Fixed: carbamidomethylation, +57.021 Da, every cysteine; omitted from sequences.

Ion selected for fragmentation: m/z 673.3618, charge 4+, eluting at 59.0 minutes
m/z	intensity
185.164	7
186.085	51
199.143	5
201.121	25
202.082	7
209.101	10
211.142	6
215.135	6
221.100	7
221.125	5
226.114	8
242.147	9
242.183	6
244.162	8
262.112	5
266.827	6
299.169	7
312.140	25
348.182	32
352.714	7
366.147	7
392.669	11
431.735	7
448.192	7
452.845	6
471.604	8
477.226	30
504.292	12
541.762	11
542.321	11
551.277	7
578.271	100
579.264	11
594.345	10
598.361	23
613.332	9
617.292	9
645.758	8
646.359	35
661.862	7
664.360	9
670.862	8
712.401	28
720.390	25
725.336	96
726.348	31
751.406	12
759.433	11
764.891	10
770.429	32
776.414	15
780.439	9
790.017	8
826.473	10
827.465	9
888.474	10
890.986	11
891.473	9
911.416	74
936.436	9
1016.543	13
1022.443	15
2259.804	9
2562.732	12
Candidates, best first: {"ANIKWVKENKEVVLQWFTENSK": "very strong, 99%"}
Molecular formula: C124H192N32O35
Precursor mass error: -1.7 ppm
From protein: Aminopeptidase N (ANPEP, P15144)
Protein positions: 946-967
Measured neutral mass: 2689.418 Da
Order taken from the database: A1-N2, K4-W5, K7-E11, V13-L14, N20-K22
Labelled peaks: 578.271 = y5, 725.336 = y6, 911.416 = y7, 186.085 = b2, 348.182 = y3, 477.226 = y4, 712.401 = b6, 720.390 = b12++, 1022.443 = y8-NH3, 826.473 = b14++, 242.147 = int. LQ, 613.332 = b5, 670.862 = b11++, 661.862 = b11-H2O++, 202.082 = int. NS, 299.169 = b3, 242.183 = int. IK, 199.143 = int. VV

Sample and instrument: The sample material stems from Homo sapiens. Sample details: material: urine; method: MStern blot, Q Exactive, 75 min gradient, DDA. Proteolysis was carried out with trypsin. Tandem mass spectra were obtained by HCD.